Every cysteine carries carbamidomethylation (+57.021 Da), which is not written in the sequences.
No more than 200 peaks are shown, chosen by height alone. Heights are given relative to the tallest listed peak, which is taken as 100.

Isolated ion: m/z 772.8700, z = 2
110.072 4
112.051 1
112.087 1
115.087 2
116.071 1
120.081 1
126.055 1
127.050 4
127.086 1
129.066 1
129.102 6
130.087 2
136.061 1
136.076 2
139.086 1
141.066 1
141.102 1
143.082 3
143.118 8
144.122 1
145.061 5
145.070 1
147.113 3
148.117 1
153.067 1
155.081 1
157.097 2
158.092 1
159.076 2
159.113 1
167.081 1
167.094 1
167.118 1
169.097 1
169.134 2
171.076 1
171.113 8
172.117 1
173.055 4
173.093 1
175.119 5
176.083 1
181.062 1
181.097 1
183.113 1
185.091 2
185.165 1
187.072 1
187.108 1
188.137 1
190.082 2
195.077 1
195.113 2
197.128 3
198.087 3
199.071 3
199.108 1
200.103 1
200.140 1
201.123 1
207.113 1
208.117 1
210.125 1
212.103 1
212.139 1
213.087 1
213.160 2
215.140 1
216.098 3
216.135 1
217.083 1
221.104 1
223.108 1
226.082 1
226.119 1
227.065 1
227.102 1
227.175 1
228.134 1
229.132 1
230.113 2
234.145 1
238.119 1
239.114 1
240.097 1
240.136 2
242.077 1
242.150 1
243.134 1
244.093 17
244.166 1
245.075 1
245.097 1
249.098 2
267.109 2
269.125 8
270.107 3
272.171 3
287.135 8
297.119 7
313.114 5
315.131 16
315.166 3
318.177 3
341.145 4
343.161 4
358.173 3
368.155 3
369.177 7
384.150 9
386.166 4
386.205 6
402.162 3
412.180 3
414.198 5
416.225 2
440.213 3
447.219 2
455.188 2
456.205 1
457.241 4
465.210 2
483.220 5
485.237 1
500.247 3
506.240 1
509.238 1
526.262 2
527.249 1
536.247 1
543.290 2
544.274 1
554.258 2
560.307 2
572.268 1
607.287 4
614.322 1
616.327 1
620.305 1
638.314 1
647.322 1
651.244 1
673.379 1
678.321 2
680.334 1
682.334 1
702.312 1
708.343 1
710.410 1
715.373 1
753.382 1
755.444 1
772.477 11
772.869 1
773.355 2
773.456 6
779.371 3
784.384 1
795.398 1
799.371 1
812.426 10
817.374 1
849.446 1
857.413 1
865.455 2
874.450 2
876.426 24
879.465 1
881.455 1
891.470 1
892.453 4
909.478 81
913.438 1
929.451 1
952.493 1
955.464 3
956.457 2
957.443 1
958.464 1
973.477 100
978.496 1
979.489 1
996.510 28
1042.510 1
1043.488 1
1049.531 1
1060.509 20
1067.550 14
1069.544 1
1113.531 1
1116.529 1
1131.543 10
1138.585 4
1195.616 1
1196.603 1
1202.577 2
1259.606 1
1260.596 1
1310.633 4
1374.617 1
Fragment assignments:
- y1, 175.119
- y2, 272.171
- y4, 506.240
- y5, 607.287
- y6, 678.321
- y7, 779.371
- y8, 876.426
- y9, 973.477
- y10, 1060.509
- y11, 1131.543
- y12, 1202.577
- y13, 1259.606
- b2, 171.113
- b4, 343.161
- b5, 414.198
- b6, 485.237
- b7, 572.268
- y1-17, 158.092
- y5-64, 543.290
- y6-64, 614.322
- y7-64, 715.373
- y8-64, 812.426
- y9-64, 909.478
- y9-18, 955.464
- y10-64, 996.510
- y10-17, 1043.488
- y11-64, 1067.550
- y11-18, 1113.531
- y12-64, 1138.585
- y14-64, 1310.633
- b7-18, 554.258
- a2, 143.118
- a4, 315.166
- a5, 386.205
- a6, 457.241
- a7, 544.274
- p(2+), 772.869
- int. GAA, 200.103
- int. AAS-18, 212.103
- int. AAS, 230.113
- int. AN[Deamidated]G, 244.093
- int. GAAS, 287.135
- int. AN[Deamidated]GA, 315.131
- immonium R-17, 112.087
- a2 M+1, 144.122
- b2 M+1, 172.117
- int. AN[Deamidated]G M+1, 245.097
Sequences that fit:
1) VAN[Deamidated]GAASPPTATM[Oxidation]SPR: very high
Calculated mass: 1543.7301 Da; Explained intensity: 65%; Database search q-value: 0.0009; Neutral mass: 1543.725 Da

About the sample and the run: Species listed for the study: Spodoptera frugiperda and Trichoplusia ni. The enzyme used for digestion was trypsin. Note that fragments of known charge are reported as if singly charged.